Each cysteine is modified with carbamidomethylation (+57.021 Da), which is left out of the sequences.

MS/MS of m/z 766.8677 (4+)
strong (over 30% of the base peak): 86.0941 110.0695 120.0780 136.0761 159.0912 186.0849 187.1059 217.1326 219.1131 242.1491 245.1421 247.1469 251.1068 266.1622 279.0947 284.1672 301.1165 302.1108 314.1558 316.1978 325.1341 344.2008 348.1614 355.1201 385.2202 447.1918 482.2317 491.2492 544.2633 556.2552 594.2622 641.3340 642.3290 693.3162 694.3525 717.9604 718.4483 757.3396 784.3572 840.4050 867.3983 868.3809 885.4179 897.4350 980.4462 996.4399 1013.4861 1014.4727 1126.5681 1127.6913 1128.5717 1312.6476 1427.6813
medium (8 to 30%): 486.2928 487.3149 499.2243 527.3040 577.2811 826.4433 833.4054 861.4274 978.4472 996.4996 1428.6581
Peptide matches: {"YDAPFVFAEVNADVVDWIQQDDGSVHK": "almost certain"}
Modified residues: none | Formula: C139H198N34O45 | Monoisotopic mass: 3063.4250 Da | Bond coverage: 14 of 26 | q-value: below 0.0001 | From protein: Protein-glutamine gamma-glutamyltransferase 2 (TGM2, P21980) | Species: Homo sapiens | Measured neutral mass: 3063.442 Da
Labelled peaks:
  86.0941 imm L/I
  110.0695 imm H
  120.0780 imm F
  136.0761 imm Y
  159.0912 imm W
  251.1068 a2
  266.1622 y2-H2O
  279.0947 b2
  284.1672 y2
  301.1165 int. NAD
  344.2008 int. PFV
  348.1614 int. FAE
  447.1918 b4
  527.3040 y5
  594.2622 b5
  642.3290 y6
  693.3162 b6
  757.3396 y7
  840.4050 b7
  867.3983 y8-H2O
  868.3809 y8-NH3
  885.4179 y8
  897.4350 y16-H2O++
  996.4399 y9-NH3
  1013.4861 y9
  1126.5681 y10
  1312.6476 y11
  1427.6813 y12

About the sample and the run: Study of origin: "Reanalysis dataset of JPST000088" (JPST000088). Source species: Homo sapiens. Raw data were re-searched with three search engines and a combined score under target-decoy FDR control. Runs are repeated analyses of the same fibroblast line, with no experimental groups. Proteins were subjected to digestion with trypsin. The instrument in this experiment was TripleTOF 5600.